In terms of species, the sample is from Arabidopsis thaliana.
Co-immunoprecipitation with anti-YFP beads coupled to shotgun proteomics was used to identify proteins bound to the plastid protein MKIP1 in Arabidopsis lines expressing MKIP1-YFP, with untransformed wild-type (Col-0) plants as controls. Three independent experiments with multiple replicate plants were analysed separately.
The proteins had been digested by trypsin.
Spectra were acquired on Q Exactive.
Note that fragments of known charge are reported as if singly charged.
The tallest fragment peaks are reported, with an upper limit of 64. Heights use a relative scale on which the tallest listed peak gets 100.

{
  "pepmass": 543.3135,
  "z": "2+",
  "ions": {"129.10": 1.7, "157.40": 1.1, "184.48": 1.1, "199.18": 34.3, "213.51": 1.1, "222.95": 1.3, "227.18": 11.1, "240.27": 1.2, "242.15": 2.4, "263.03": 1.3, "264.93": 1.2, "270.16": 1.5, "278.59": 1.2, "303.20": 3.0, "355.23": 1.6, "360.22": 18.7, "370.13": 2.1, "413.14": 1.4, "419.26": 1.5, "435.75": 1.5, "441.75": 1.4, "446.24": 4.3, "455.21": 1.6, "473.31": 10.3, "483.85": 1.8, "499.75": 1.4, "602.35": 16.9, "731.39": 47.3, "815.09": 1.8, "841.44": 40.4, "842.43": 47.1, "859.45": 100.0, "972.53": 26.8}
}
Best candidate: ILQEEIGGVK (0.99)
Modified residues: none; Formula: C48H84N12O16; Calculated monoisotopic mass: 1084.6128 Da; Mass error: -0.3 ppm; Matched intensity: 92%; Measured neutral mass: 1084.612 Da
Fragment matches: 303.20 y3, 360.22 y4, 473.31 y5, 602.35 y6, 731.39 y7, 859.45 y8, 972.53 y9, 227.18 b2, 355.23 b3, 129.10 y1-H2O, 841.44 y8-H2O, 842.43 y8-NH3, 199.18 a2, 242.15 LQ internal